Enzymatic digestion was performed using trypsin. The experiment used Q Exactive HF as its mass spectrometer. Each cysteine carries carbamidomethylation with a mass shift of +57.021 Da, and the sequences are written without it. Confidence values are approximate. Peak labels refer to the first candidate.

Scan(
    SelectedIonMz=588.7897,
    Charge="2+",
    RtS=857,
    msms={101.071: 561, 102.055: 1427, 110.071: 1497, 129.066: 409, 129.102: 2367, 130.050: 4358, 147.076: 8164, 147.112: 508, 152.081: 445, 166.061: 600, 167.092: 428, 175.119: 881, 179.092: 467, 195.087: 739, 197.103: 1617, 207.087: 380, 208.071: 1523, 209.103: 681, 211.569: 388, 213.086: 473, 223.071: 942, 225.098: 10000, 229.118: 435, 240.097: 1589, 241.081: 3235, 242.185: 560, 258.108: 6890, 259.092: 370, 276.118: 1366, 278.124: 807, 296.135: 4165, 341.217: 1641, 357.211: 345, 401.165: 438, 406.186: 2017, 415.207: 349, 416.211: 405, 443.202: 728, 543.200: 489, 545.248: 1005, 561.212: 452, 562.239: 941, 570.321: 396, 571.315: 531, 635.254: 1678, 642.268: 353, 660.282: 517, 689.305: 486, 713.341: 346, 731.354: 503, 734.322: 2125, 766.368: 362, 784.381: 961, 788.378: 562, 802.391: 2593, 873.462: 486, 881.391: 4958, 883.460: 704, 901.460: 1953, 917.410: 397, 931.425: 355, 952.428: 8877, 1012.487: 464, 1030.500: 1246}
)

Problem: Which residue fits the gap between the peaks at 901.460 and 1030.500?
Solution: The peaks are 129.040 apart, matching glutamate (E) with residue mass 129.043.

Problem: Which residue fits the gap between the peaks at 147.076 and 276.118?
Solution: The peaks are 129.042 apart, matching glutamate (E) with residue mass 129.043.

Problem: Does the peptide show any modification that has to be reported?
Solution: The answer is no.

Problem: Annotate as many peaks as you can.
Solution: 147.076 -> y1; 258.108 -> y2-H2O; 130.050 -> y1-NH3; 802.391 -> b8; 901.460 -> b9; 102.055 -> E immonium; 276.118 -> y2; 1030.500 -> b10; 784.381 -> b8-H2O; 101.071 -> Q immonium; 242.185 -> b2; 731.354 -> b7; 873.462 -> a9; 1012.487 -> b10-H2O; 129.066 -> y1-H2O; 259.092 -> y2-NH3; 713.341 -> b7-H2O; 357.211 -> b3

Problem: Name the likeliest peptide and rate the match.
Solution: IKDETGSAVEQ, probability 0.99

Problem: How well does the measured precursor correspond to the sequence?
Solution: Calculation gives m/z 588.7908, hence an error of -1.8 ppm.

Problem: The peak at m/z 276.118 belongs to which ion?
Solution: m/z 276.118: y2, the last 2 residues (EQ), charge 1+.

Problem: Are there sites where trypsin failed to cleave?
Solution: Missed cleavage count: 1; located after K2.